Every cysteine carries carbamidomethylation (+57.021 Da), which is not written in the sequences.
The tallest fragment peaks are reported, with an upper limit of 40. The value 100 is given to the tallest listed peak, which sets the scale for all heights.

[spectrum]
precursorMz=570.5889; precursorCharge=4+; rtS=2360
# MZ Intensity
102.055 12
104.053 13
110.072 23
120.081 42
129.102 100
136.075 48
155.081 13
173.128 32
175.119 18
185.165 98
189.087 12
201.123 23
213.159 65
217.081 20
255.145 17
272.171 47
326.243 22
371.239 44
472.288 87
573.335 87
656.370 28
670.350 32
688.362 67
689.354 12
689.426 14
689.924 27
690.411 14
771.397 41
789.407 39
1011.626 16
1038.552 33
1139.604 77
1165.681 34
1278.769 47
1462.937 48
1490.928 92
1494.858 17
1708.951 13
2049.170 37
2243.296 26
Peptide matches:
- LVIVKKGEKDIPGLTDTTVPR	0.99
Modified residues: none
Chemical formula: C102H179N27O31
Precursor error: +0.2 ppm
Explained intensity: 63%
Bond coverage: 10 of 20
Taxon: Mus musculus
Precursor neutral mass: 2278.326 Da
Order taken from the database: L1-V2, V4-G13
Peak assignments: 102.055 [imm(E)]; 155.081 [internal PG]; 173.128 [internal TV-CO]; 175.119 [y1]; 185.165 [a2]; 189.087 [internal TD-CO]; 201.123 [internal TV]; 213.159 [b2]; 217.081 [internal TD]; 255.145 [y2-NH3]; 272.171 [y2]; 326.243 [b3]; 371.239 [y3]; 472.288 [y4]; 573.335 [y5]; 670.350 [y6-H2O]; 688.362 [y6]; 689.426 [b13++]; 789.407 [y7]; 1038.552 [y10-H2O]; 1462.937 [a14]; 1490.928 [b14]; 2049.170 [y19-H2O]

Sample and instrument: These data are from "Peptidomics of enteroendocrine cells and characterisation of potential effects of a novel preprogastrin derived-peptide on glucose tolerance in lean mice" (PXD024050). Species sampled: Mus musculus. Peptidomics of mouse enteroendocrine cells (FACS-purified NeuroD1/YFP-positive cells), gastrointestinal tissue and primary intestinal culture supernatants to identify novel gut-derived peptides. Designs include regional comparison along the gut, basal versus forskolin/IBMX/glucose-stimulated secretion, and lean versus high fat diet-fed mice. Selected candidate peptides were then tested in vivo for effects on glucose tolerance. Digestion protocol: none (no protease). Spectrometer: Q Exactive.